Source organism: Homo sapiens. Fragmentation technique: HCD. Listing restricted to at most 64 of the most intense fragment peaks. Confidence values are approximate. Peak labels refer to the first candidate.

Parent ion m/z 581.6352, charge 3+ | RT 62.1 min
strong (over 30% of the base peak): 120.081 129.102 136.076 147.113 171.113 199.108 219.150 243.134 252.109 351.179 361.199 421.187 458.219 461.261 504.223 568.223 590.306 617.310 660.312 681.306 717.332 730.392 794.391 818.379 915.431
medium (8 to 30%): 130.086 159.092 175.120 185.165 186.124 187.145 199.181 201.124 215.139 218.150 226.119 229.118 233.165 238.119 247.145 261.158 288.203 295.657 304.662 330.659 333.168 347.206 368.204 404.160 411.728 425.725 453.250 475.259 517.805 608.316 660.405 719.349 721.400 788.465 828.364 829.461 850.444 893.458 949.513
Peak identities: 147.113 -> y1 +K, 261.158 -> y2 +N, 421.187 -> y3 +C[Carbamidomethyl], 568.223 -> y4 +M[Oxidation], 681.306 -> y5 +L, 794.391 -> y6 +L, 893.458 -> y7 +V, 252.109 -> b2 +HN, 351.179 -> b3 +V, 608.316 -> b5 +KE, 304.662 -> b5++, 721.400 -> b6 +L, 850.444 -> b7 +E, 425.725 -> b7++, 949.513 -> b8 +V, 475.259 -> b8++, 129.102 -> y1-H2O, 130.086 -> y1-NH3, 404.160 -> y3-NH3, 504.223 -> y4-CH4SO, 617.310 -> y5-CH4SO, 730.392 -> y6-CH4SO, 829.461 -> y7-CH4SO, 333.168 -> b3-H2O, 461.261 -> b4-H2O, 590.306 -> b5-H2O, 295.657 -> b5-H2O++
Likeliest peptide: HNVKELEVLLM[Oxidation]C[Carbamidomethyl]NK
Posterior probability: 99%
Modified residues: oxidation on M11 and carbamidomethylation on C12
Monoisotopic mass: 1741.8855 Da